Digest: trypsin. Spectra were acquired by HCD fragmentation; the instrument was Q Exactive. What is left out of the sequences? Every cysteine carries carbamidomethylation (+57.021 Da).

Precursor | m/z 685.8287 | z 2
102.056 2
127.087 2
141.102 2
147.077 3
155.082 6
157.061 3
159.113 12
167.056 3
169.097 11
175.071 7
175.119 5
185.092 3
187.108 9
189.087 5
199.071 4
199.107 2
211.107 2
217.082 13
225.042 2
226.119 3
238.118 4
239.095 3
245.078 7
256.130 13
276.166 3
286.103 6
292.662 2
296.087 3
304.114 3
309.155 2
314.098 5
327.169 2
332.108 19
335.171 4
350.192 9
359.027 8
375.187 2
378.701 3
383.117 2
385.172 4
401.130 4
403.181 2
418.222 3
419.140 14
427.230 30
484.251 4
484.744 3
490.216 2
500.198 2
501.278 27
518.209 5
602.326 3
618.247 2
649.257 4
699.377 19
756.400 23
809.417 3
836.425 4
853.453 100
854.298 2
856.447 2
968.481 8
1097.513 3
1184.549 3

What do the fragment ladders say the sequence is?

In neutral form, the 2+ precursor at m/z 685.8287 has a mass of 1369.643 Da.

Beginning at water plus a proton (19.018), read the y ions from the C-terminus:
y1 175.119: +156.101 = R
y2 276.166: +101.047 = T
y4 501.278: +225.112 = a gap consistent with P + Q
y5 602.326: +101.048 = T
y6 699.377: +97.051 = P
y7 756.400: +57.023 = G
y8 853.453: +97.053 = P
y9 968.481: +115.028 = D
y10 1097.513: +129.032 = E
y11 1184.549: +87.036 = S
Last y ion to MH+: 186.10 = a gap consistent with S + V

b series, N-terminal residue first, counted from a proton (1.007):
b2 187.108: +186.101 = a gap consistent with S + V
b4 403.181: +216.073 = a gap consistent with D + T, or E + S
b5 518.209: +115.028 = D

These singly charged ions give only part of the sequence: {186.101}SEDPGPT{225.112}TR.

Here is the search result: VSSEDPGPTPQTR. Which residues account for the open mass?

186.101: VS, 186.100 by calculation
225.112: PQ, 225.111 by calculation
The peptide's calculated mass is 1369.647 Da.

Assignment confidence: 0.99
Fragment matches: y1 +R (175.12), y2 +T (276.17), y4 +PQ (501.28), y5 +T (602.33), y6 +P (699.38), y6++ (350.19), y7 +G (756.40), y7++ (378.70), y8 +P (853.45), y8++ (427.23), y9 +D (968.48), y9++ (484.74), y10 +E (1097.51), y11 +S (1184.55), b2 +VS (187.11), b4 +SE (403.18), b5 +D (518.21), y4-NH3 (484.25), y8-NH3 (836.43), y8-H2O++ (418.22), b2-H2O (169.10), b3-H2O (256.13), b4-H2O (385.17), b5-H2O (500.20), a2 (159.11), a4 (375.19), a5 (490.22), internal-PG-CO (127.09), internal-SS-CO (147.08), internal-PG (155.08), internal-SS-H2O (157.06), internal-SS (175.07), internal-SE-CO (189.09), internal-SE-H2O (199.07), internal-PT (199.11), internal-SE (217.08), internal-PQ (226.12), internal-ED (245.08), internal-SSE-H2O (286.10), internal-SSE (304.11), internal-TPQ-H2O (309.16), internal-SED-H2O (314.10), internal-TPQ (327.17), internal-SED (332.11), internal-SSED (419.14), Imm-E (102.06)